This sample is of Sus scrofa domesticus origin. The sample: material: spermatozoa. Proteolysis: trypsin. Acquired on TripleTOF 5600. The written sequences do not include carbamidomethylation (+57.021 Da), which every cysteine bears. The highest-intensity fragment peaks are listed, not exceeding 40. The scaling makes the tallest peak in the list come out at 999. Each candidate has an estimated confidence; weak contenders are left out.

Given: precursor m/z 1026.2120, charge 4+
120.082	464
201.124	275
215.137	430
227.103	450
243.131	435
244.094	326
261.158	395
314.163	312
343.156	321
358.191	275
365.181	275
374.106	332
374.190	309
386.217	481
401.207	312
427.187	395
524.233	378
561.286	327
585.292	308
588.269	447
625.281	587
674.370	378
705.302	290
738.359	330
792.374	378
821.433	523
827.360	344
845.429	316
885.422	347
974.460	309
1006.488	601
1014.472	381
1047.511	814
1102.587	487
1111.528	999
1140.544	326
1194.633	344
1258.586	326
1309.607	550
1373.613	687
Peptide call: SLGQNPTEAELQDM[+15.9949]INEVDADGNGTIDFPEFLTMM[+15.9949]AR
P(correct): 0.60
Alternative assignments: SLGQNPTEAELQDM[+15.9949]INEVDADGNGTIDFPEFLTM[+15.9949]MAR (0.30)
What each peak is, taking the likeliest candidate:
mz,ion
1111.528,y9
1373.613,y11
625.281,y5
821.433,y7-CH4SO
120.082,imm. F
1014.472,y8
524.233,y4
885.422,y7
738.359,y6
244.094,int(ADG)
1140.544,b11
1258.586,y10
201.124,b2